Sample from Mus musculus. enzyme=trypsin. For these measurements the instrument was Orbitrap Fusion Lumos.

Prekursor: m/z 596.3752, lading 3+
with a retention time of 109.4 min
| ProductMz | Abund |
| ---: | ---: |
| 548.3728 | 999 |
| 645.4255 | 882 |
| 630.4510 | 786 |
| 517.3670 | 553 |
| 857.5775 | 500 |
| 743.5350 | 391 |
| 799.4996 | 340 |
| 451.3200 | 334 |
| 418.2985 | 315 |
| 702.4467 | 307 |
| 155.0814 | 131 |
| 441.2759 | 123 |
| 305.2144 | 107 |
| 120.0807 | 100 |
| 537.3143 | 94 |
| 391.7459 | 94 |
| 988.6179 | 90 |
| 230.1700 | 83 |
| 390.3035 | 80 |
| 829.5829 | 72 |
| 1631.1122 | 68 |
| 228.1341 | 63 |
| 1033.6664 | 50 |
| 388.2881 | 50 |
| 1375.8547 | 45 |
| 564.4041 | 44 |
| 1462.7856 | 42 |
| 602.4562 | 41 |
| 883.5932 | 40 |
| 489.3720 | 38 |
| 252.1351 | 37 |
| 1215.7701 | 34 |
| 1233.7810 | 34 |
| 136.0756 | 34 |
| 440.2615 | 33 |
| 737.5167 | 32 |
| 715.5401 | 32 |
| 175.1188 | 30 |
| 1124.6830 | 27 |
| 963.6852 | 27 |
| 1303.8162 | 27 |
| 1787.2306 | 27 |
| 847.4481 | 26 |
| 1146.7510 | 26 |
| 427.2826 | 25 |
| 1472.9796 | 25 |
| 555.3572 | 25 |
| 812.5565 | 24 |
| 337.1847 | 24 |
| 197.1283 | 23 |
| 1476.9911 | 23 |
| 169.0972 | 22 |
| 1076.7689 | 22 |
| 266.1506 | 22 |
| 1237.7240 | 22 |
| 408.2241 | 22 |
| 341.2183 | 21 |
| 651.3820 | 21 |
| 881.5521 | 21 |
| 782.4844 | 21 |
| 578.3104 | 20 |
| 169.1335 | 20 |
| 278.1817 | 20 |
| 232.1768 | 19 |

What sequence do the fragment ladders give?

At charge 3+, a precursor m/z of 596.3752 gives a neutral mass of 1786.104 Da.

The y series goes from the C-terminus, and its starting value is water plus a proton (19.018):
y1 451.3200: +432.3022 = K(+304.21)
y2 548.3728: +97.0528 = P
y3 645.4255: +97.0527 = P
y4 702.4467: +57.0212 = G
y5 799.4996: +97.0529 = P
Subtract the last y ion from the whole peptide (MH+): 987.61 = residues not identified by this step

The b-ion series, read from the N-terminus, with a start of 1.007 (one proton):
b1 418.2985: +417.2912 = L/I with the terminal +304.21
b2 517.3670: +99.0685 = V
b3 630.4510: +113.0840 = L/I
b4 743.5350: +113.0840 = L/I
b5 857.5775: +114.0425 = N
b6 988.6179: +131.0404 = M

(+304.21)-LVLLNMPGPPK(+304.21), calculated mass 1786.104 Da, is the peptide that was matched. These steps cannot tell L from I.

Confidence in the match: confident, 99%
Annotated peaks:
- 548.37: y(2)
- 645.43: y(3)
- 630.45: b(3)
- 517.37: b(2)
- 857.58: b(5)
- 743.54: b(4)
- 799.50: y(5)
- 451.32: y(1)
- 418.30: b(1)
- 702.45: y(4)
- 155.08: int(PG)
- 305.21: tag ion
- 988.62: b(6)
- 390.30: a(1)
- 829.58: a(5)
- 228.13: int(LN)
- 602.46: a(3)
- 489.37: a(2)
- 252.14: int(PGP)
- 715.54: a(4)
- 1124.68: b(8)-H2O
- 341.22: int(LLN)